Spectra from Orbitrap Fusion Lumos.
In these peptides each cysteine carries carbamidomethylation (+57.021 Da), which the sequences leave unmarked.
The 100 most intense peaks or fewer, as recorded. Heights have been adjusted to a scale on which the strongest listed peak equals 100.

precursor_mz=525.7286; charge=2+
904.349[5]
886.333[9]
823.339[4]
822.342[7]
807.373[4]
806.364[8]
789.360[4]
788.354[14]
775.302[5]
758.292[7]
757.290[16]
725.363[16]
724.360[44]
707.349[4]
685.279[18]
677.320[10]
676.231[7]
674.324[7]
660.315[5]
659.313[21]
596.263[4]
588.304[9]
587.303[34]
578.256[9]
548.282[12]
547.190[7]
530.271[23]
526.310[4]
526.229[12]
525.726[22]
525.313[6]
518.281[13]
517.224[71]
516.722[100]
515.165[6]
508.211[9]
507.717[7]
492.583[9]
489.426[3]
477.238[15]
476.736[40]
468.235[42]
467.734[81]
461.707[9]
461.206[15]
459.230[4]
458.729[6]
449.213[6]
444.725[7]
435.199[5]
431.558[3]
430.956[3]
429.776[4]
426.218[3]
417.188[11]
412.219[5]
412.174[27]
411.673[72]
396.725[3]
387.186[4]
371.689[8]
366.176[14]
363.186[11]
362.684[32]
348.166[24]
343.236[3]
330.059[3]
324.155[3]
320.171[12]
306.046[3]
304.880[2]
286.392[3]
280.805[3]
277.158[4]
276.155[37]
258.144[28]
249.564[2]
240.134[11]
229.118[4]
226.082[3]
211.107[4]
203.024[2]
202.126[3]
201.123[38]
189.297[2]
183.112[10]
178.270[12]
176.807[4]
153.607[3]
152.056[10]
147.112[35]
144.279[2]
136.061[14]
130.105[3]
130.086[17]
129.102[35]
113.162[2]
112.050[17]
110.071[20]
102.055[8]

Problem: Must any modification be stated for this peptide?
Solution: Yes, the following: phosphorylation on S4.

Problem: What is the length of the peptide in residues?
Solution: 8 residues long.

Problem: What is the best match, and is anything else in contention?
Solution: {"EVHS[Phospho]LEEK": "near certain"}

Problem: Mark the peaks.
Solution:
  102.06 a1
  110.07 Imm-H
  129.10 y1-H2O
  130.09 y1-NH3
  130.11 y1-H2O isotope
  147.11 y1
  201.12 a2
  202.13 a2 isotope
  211.11 b2-H2O
  229.12 b2
  258.14 y2-H2O
  276.16 y2
  277.16 y2 isotope
  348.17 b3-H2O
  362.68 y6-H3PO4++
  363.19 y6-H3PO4++ isotope
  366.18 b3
  387.19 y3-H2O
  411.67 y6++
  412.17 y6++ isotope
  412.22 y7-H3PO4++
  435.20 b4-H3PO4
  461.21 y7++
  461.71 y7++ isotope
  476.74 p-H3PO4++
  477.24 p-H3PO4++ isotope
  515.17 b4-H2O
  516.72 p-H2O++
  517.22 int VHS[Phospho]L
  518.28 y4
  525.73 p++
  526.23 p++ isotope
  547.19 int HS[Phospho]LE
  548.28 b5-H3PO4
  587.30 y5-H3PO4
  588.30 y5-H3PO4 isotope
  677.32 b6-H3PO4
  685.28 y5
  724.36 y6-H3PO4
  725.36 y6-H3PO4 isotope
  757.29 b6-H2O
  758.29 b6-H2O isotope
  775.30 b6
  806.36 b7-H3PO4
  807.37 b7-H3PO4 isotope
  822.34 y6
  823.34 y6 isotope
  886.33 b7-H2O
  904.35 b7

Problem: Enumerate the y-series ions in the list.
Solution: y1, y2, y4, y5, y6 and y7.

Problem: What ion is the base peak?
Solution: It is p-H2O++ at m/z 516.722: the whole peptide after loss of water.

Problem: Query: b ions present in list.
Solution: b2, b3, b6 and b7.

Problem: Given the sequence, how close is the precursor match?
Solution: The error is -0.4 ppm, given a calculated m/z of 525.7288.